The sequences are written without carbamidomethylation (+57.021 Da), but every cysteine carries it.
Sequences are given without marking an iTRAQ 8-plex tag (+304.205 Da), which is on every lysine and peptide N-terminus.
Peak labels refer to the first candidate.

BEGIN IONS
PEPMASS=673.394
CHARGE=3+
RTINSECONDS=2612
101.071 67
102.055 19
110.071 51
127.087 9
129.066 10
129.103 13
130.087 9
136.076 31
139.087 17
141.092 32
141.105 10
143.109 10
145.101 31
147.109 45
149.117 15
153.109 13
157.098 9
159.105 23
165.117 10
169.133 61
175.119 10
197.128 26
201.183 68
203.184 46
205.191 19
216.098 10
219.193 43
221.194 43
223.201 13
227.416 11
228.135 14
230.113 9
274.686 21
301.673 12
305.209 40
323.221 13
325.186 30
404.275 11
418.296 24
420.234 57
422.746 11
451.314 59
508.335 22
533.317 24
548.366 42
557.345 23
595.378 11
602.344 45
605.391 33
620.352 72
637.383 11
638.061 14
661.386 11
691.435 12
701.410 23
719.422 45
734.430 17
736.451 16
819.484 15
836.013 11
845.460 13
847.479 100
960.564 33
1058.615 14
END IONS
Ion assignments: imm(Q) at 101.071, imm(E) at 102.055, y2²⁺ at 274.686, tag ion at 305.209, internal PVQ at 325.186, b1 at 420.234, y5-H2O²⁺ at 422.746, y1 at 451.314, b2 at 533.317, y2 at 548.366, b3-H2O at 602.344, y3 at 605.391, b3 at 620.352, b4-H2O at 701.410, b4 at 719.422, y4 at 734.430, a5 at 819.484, y5-NH3 at 845.460, b5 at 847.479, b6 at 960.564, y7 at 1058.615
Best match: DLSVQLPVQEGPK - confident, 99%
PTMs: only the fixed ones
Elemental formula: C76[13C]14H152N22[15N]2O27
Explained intensity: 46%
Protein match: EEF1A lysine methyltransferase 1 (EEF1AKMT1, A0A452F5U2)
Residues: 214-226

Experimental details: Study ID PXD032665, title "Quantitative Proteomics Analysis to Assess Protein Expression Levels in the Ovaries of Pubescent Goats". Taxon: Capra hircus. Enzymatic digestion was performed using trypsin. Instrument for these spectra: Q Exactive HF.